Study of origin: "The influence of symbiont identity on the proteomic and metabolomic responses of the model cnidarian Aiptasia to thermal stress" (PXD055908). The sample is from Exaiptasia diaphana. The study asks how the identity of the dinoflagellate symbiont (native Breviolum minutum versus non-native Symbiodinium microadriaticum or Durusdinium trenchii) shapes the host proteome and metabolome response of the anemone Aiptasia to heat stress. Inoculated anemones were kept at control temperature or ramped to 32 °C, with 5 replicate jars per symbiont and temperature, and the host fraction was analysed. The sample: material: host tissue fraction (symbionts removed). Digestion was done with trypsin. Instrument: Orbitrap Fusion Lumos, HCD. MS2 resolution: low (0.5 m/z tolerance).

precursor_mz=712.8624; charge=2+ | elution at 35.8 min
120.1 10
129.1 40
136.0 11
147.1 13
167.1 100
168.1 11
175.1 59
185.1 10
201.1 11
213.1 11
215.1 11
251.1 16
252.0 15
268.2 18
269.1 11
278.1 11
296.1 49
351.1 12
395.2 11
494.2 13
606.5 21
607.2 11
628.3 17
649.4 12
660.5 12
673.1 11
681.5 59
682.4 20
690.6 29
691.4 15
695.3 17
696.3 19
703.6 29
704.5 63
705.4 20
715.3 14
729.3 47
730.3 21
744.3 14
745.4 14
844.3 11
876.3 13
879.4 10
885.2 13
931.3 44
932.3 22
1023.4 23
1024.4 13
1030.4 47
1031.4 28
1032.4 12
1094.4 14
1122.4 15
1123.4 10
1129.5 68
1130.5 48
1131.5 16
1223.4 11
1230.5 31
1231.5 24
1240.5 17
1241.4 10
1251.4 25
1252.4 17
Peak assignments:
- y1 +R, 175.1
- y5, 628.3
- y6 +T, 729.3
- y7 +D, 844.3
- y8 +S, 931.3
- y9 +V, 1030.4
- y10 +V, 1129.5
- y11 +T, 1230.5
- b2 +H[Carbamidomethyl]T, 296.1
- b3 +V, 395.2
- b4 +V, 494.2
- b6 +SD, 696.3
- b9 +TPE, 1023.4
- b2-H2O, 278.1
- b8-H2O, 876.3
- a1, 167.1
- a2, 268.2
- y6 iso1, 730.3
- y8 iso1, 932.3
- b9 iso1, 1024.4
- y9 iso1, 1031.4
- y10 iso1, 1130.5
- y11 iso1, 1231.5
Peptide candidates:
1. H[Carbamidomethyl]TVVSDTPENLR (0.75)
2. [Carbamidomethyl]-HTVVSDTPENLR (0.15)
Taxon: Exaiptasia diaphana